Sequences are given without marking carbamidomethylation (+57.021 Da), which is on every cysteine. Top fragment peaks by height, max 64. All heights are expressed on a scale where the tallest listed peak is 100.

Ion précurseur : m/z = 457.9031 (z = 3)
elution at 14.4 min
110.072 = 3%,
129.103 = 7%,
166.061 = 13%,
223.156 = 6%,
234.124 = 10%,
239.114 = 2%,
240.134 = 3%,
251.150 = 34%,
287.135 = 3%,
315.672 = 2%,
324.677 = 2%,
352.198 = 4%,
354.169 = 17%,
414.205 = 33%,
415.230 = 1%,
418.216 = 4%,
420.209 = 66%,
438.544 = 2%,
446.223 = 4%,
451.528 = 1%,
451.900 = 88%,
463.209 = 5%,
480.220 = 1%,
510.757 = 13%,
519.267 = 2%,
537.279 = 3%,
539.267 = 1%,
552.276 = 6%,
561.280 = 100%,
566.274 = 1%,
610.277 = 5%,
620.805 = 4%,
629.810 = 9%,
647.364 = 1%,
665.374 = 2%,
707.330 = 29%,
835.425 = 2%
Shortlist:
1) IHTGQKPFQCR 99%
Chemical formula: C59H94N20O16S | Calculated monoisotopic mass: 1370.6877 Da | Error: -0.2 ppm | Intensity explained: 84% | Backbone bonds with an ion: 7 of 10 | Precursor neutral mass: 1370.687 Da | Stretches of unproven order: G4-Q5, Q9-R11
Peak labels:
110.07 → imm(H)
223.16 → a2
239.11 → internal-HT
251.15 → b2
287.14 → internal-TGQ
324.68 → b6-NH3++
352.20 → b3
354.17 → y5++
415.23 → internal-TGQK
418.22 → y6++
420.21 → y10+++
451.90 → precursor-H2O+++
463.21 → y3
510.76 → y8++
519.27 → b5-H2O
537.28 → b5
552.28 → y9-H2O++
561.28 → y9++
610.28 → y4
620.81 → y10-H2O++
629.81 → y10++
647.36 → b6-H2O
665.37 → b6
707.33 → y5
835.43 → y6

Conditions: Sample conditions: run type: standard. Fragmentation by HCD. Origin: chemical peptide synthesis.